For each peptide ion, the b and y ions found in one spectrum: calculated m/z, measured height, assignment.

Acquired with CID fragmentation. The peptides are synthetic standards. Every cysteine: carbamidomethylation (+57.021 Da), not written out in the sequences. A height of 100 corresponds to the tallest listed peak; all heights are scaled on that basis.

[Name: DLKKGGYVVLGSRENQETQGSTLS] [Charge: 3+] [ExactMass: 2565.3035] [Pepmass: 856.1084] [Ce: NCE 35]
idx,m/z,norm. int.,label
1,320.18,3,y3
2,464.24,3,y5
3,485.31,1,b4
4,537.32,4,b10^2
5,542.33,1,b5
6,565.83,3,b11^2
7,592.29,7,y6
8,599.35,1,b6
9,609.35,3,b12^2
10,675.32,4,y12^2
11,687.40,12,b13^2
12,693.34,12,y7
13,718.83,4,y13^2
14,747.34,6,y14^2
15,751.92,22,b14^2
16,762.41,15,b7
17,803.89,25,y15^2
18,808.94,54,b15^2
19,822.38,15,y8
20,861.48,4,b8
21,872.97,38,b16^2
22,902.96,6,y17^2
23,937.49,68,b17^2
24,950.44,4,y9
25,960.55,6,b9
26,984.49,3,y18^2
27,988.02,26,b18^2
28,1013.00,4,y19^2
29,1041.51,3,y20^2
30,1052.05,100,b19^2
31,1064.49,4,y10
32,1073.64,7,b10
33,1080.56,38,b20^2
34,1105.56,6,y21^2
35,1124.07,57,b21^2
36,1130.66,3,b11
37,1169.60,1,y22^2
38,1174.60,57,b22^2
39,1193.53,3,y11
40,1217.69,1,b12
41,1231.14,3,b23^2
42,1349.63,1,y12
43,1493.68,3,y14
//

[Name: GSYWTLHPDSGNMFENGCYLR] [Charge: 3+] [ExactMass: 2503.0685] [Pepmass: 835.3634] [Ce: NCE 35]
idx,m/z,norm. int.,label
1,288.20,4,y2
2,391.68,3,y6^2
3,451.27,13,y3
4,456.21,2,y7^2
5,471.73,2,b8^2
6,494.20,5,b4
7,529.74,20,y8^2
8,595.25,14,b5
9,611.30,16,y4
10,652.28,4,y10^2
11,658.29,12,b12^2
12,668.32,53,y5
13,680.79,3,y11^2
14,708.34,9,b6
15,723.81,69,b13^2
16,781.82,4,y13^2
17,782.36,100,y6
18,797.34,58,b14^2
19,845.39,28,b7
20,861.86,39,b15^2
21,898.88,36,y15^2
22,911.40,98,y7
23,918.89,31,b16^2
24,947.40,16,b17^2
25,955.42,25,y16^2
26,1005.94,61,y17^2
27,1027.41,10,b18^2
28,1057.47,9,b9
29,1058.47,69,y8
30,1098.98,55,y18^2
31,1108.94,8,b19^2
32,1144.51,4,b10
33,1165.49,26,b20^2
34,1180.51,9,y19^2
35,1189.51,7,y9
36,1201.53,4,b11
37,1303.56,2,y10
38,1315.57,12,b12
39,1446.61,16,b13
40,1447.61,12,y12
41,1593.68,4,b14
42,1722.72,1,b15
//

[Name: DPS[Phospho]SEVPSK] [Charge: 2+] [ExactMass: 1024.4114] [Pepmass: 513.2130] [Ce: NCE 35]
idx,m/z,norm. int.,label
1,213.09,19,b2
2,234.14,5,y2
3,331.20,100,y3
4,380.09,3,b3
5,407.17,4,y7^2
6,430.27,19,y4
7,455.70,47,y8^2
8,467.12,2,b4
9,559.31,7,y5
10,596.16,13,b5
11,646.34,7,y6
12,695.23,50,b6
13,792.28,1,b7
14,813.34,7,y7
//

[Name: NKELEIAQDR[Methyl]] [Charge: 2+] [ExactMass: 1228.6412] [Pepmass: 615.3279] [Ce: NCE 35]
idx,m/z,norm. int.,label
1,189.13,7,y1
2,243.15,17,b2
3,304.16,4,y2
4,372.19,28,b3
5,373.20,2,y6^2
6,399.72,2,b7^2
7,432.22,15,y3
8,485.27,21,b4
9,503.26,50,y4
10,558.31,20,y9^2
11,727.40,25,b6
12,745.38,59,y6
13,798.44,9,b7
14,858.47,100,y7
15,926.49,4,b8
16,987.51,90,y8
17,1041.52,12,b9
//

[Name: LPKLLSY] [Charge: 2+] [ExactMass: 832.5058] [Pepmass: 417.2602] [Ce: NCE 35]
idx,m/z,norm. int.,label
1,182.08,19,y1
2,211.14,5,b2
3,269.11,17,y2
4,326.72,3,b6^2
5,339.24,2,b3
6,360.72,100,y6^2
7,382.20,2,y3
8,452.32,3,b4
9,565.41,18,b5
10,623.38,23,y5
11,652.44,24,b6
12,720.43,49,y6
//